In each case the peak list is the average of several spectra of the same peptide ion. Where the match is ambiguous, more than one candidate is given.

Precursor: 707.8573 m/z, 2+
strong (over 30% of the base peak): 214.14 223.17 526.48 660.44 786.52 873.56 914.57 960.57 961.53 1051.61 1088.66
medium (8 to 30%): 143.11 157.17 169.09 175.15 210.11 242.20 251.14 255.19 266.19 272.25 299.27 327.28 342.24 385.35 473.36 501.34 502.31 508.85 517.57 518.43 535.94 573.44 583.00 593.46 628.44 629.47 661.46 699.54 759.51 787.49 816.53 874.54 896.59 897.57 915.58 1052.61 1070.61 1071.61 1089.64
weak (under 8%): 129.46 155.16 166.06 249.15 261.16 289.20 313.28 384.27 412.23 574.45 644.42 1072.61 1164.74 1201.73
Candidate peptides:
  SYIHQSANEIPR | 99%
Mods: none
Chemical formula: C61H95N19O20
Assigned peaks:
  157.17 y1-18
  175.15 y1
  223.17 a2
  251.14 b2
  255.19 y2-17
  272.25 y2
  385.35 y3
  473.36 a4
  501.34 b4
  526.48 y9^2
  583.00 y10^2
  628.44 y5
  629.47 b5
  759.51 a7
  786.52 y7
  787.49 b7
  896.59 y8-18
  897.57 y8-17
  914.57 y8
  915.58 y8+i
  1051.61 y9
  1052.61 y9+i
  1164.74 y10

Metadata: The sample material stems from Zea mays. Fragmentation by HCD. Fragments were measured at unit resolution, so match them within 0.5 m/z.